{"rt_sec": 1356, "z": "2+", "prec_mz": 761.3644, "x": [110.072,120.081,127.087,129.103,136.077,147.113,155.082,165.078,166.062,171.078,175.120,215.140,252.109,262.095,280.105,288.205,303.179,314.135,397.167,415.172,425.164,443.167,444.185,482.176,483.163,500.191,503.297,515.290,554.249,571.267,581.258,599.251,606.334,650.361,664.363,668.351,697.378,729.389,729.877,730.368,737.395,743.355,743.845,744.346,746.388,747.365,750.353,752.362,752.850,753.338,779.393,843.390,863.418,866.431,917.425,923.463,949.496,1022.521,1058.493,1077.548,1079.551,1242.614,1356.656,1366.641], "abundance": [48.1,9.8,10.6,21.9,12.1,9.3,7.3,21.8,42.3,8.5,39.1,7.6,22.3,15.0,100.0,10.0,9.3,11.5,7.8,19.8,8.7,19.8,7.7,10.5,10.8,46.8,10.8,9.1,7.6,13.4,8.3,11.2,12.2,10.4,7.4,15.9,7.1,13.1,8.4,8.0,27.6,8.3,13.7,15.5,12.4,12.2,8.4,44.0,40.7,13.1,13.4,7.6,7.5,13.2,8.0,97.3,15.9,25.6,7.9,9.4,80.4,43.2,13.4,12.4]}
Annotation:
y1: 175.120
y2: 303.179
y4: 503.297
y5: 650.361
y6: 737.395
y7: 866.431
y8: 923.463
y9: 1022.521
y10: 1079.551
y11: 1242.614
y12: 1356.656
b1: 166.062
b2: 280.105
b3: 443.167
b4: 500.191
b5: 599.251
b2-H2O: 262.095
b3-H2O: 425.164
b4-H2O: 482.176
b4-NH3: 483.163
b5-H2O: 581.258
a2: 252.109
a3: 415.172
a5: 571.267
prec-H2O 2+: 752.362
prec-NH3 2+: 752.850
immonium H: 110.072
immonium F: 120.081
immonium Y: 136.077
Putative IDs: {"[+27.9949]-HNYGVGESFTVQR": "90%"}
Modifications: formylation on the N-terminus | Chemical formula: C66H96N20O22 | Calculated mass: 1520.7008 Da | Matched intensity: 69% | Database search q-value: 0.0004 | Observed mass: 1520.714 Da | Residues the ladder does not order: T10-V11

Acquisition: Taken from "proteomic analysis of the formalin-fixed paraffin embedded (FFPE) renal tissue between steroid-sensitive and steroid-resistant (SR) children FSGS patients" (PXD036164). The specimen is from Homo sapiens. Digested with trypsin. Which instrument and fragmentation? Q Exactive HF and HCD.